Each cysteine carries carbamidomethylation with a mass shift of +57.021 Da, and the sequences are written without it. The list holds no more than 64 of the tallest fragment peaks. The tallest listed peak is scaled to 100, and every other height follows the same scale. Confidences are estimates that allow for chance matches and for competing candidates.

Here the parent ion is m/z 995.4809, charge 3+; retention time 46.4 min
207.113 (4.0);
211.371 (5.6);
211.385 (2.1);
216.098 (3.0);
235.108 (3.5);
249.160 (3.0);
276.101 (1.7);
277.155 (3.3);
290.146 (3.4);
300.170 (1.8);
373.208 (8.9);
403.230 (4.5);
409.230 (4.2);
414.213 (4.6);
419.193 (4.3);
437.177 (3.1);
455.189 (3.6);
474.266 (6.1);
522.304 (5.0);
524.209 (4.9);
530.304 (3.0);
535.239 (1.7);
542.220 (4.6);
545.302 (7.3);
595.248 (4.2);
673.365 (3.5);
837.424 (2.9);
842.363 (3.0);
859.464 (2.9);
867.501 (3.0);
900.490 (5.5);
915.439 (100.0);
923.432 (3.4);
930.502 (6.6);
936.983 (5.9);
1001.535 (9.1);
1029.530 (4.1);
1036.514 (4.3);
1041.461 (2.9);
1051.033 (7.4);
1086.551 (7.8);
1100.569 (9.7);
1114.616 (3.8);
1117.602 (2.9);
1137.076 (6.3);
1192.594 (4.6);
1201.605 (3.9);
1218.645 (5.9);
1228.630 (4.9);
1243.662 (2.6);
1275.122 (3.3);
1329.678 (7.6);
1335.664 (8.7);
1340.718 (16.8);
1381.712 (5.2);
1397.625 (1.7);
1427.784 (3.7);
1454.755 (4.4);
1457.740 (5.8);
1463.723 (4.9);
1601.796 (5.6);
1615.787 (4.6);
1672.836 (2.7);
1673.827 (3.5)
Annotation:
y10-NH3: 1100.569
y3: 373.208
y20++: 1086.551
y19++: 1051.033
y21++: 1137.076
y17++: 936.983
y11: 1218.645
y14: 1601.796
y12: 1381.712
y22-NH3++: 1192.594
b4-H2O: 419.193
a2: 207.113
int(AGYY): 455.189
b2: 235.108
y15 isotope: 1673.827
y8: 867.501
y10: 1117.602
y15: 1672.836
Putative peptide: SFTTM(ox)QTALN(deam)SLAGYYTSYGARPIPEK - probable
Modified residues: oxidation on M5 and deamidation on N10 | Elemental formula: C133H202N32O44S | Theoretical neutral mass: 2983.4273 Da | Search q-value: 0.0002 | Source protein: Photosystem II lipoprotein Psb27 (psb27, P74367) | Position in protein: 88-114 | Organism: Synechocystis sp. | Observed mass: 2983.421 Da | Order taken from the database: S1-F2, T3-Q6, L9-N10, S11-L12, G14-Y15, S18-Y19, G20-I24, P25-K27

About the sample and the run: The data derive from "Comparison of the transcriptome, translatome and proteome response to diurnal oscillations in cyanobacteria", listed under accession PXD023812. The biological material was derived from Synechocystis sp. PCC 6803 substr. GT-I. Conditions of this sample: strain: PCC 6803 substrain GT-I; material: cells; medium: BG-11; setting: turbidostat photobioreactor, artificial day-night light regime, 7% CO2. Proteolysis: trypsin. Fragmentation by HCD; spectra measured on Q Exactive HF.